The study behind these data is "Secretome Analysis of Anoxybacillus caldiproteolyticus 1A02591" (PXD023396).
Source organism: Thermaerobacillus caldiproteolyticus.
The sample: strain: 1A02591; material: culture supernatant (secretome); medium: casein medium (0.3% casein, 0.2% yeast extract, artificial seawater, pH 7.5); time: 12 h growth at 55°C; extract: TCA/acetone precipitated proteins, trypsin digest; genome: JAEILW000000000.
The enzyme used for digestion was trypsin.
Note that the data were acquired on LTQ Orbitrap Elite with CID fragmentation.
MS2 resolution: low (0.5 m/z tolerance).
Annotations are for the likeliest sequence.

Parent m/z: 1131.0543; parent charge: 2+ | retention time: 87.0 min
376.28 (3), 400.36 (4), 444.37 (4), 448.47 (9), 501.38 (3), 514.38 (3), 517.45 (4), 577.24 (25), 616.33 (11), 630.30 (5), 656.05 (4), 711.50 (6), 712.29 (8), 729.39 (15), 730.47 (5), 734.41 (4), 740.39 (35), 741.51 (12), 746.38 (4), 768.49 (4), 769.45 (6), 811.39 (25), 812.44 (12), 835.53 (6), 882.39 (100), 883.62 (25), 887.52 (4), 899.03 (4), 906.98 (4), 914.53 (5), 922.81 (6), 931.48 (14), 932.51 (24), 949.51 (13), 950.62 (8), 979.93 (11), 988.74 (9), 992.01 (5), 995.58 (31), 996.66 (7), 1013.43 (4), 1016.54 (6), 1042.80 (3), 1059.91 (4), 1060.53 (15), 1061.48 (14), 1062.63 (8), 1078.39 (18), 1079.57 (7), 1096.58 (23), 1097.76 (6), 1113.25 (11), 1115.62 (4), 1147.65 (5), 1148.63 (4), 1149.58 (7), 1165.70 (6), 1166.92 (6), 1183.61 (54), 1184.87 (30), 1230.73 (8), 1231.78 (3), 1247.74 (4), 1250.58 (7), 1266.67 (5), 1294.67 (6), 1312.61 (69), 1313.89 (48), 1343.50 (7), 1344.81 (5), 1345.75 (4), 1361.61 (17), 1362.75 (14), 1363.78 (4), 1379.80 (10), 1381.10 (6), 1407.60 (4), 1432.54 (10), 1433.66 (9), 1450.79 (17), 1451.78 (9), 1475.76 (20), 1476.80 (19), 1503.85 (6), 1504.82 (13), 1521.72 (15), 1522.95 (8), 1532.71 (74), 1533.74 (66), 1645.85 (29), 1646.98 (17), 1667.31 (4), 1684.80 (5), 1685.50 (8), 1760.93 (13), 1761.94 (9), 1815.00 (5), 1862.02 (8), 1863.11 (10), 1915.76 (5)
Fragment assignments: 577.24: y5, 740.39: y6, 811.39: y7, 882.39: y8, 995.58: y9, 1096.58: y10, 1183.61: y11, 1312.61: y12, 1475.76: y13, 1532.71: y14, 1645.85: y15, 1760.93: y16, 1862.02: y17, 988.74: y18^2, 501.38: b4, 616.33: b5, 729.39: b6, 949.51: b8, 1078.39: b9, 1266.67: b11, 1450.79: b13, 1521.72: b14, 1684.80: b15, 1294.67: y12-H2O, 712.29: b6-NH3, 768.49: b7-H2O, 769.45: b7-NH3, 932.51: b8-NH3, 1060.53: b9-H2O, 1361.61: b12-H2O, 1503.85: b14-H2O, 931.48: b8-H2O or y17^2, 730.47: b6 13C, 741.51: y6 13C, 812.44: y7 13C, 950.62: b8 13C, 996.66: y9 13C, 1097.76: y10 13C, 1362.75: b12-H2O 13C, 1451.78: b13 13C, 1476.80: y13 13C, 1533.74: y14 13C, 1646.98: y15 13C, 1761.94: y16 13C, 1863.11: y17 13C
Putative peptide: VWNTDLGYESTIAAYETSLK (very strong)
Modified residues: none
Chemical formula: C102H153N23O35
Calculated monoisotopic mass: 2260.0899 Da
Mass error: +1.8 ppm
Explained intensity: 69%
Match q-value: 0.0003
Species: Thermaerobacillus caldiproteolyticus
Precursor neutral mass: 2260.094 Da
Order not fixed by the main ion series: V1-W2, E16-K20